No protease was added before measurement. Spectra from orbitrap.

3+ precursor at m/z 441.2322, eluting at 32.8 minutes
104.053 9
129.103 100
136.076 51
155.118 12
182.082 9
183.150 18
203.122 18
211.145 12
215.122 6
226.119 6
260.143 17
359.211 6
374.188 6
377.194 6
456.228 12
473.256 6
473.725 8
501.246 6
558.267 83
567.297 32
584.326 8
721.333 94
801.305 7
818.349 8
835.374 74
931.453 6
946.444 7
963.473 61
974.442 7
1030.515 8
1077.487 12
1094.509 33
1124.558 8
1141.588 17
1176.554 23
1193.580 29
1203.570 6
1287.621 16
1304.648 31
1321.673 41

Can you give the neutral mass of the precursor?
It is 1320.675 Da, since (m/z − 1.00728) × 3 gives that value.

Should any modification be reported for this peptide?
Negative.

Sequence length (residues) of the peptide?
The peptide is 10 residues long.

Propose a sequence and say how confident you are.
KVMKNYGRYY
ID confidence: near certain

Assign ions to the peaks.
imm(M) (104.053); imm(Y) (136.076); y1 (182.082); b2-17 (211.145); internal-MK (260.143); b3 (359.211); internal-MKN (374.188); internal-YGR (377.194); internal-VMKN (473.256); y7-17(2+) (473.725); y3 (501.246); y4 (558.267); b5-17 (584.326); y5 (721.333); y6-17 (818.349); y6 (835.374); y7-17 (946.444); y7 (963.473); y8-17 (1077.487); y8 (1094.509); y9-17 (1176.554); y9 (1193.580); precursor (1321.673)

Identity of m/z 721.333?
At m/z 721.333 the ion is y5, which denotes the last 5 residues (YGRYY), charge 1+.

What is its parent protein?
Gamma-glutamyl hydrolase (GGH, Q92820), residues 46 to 55.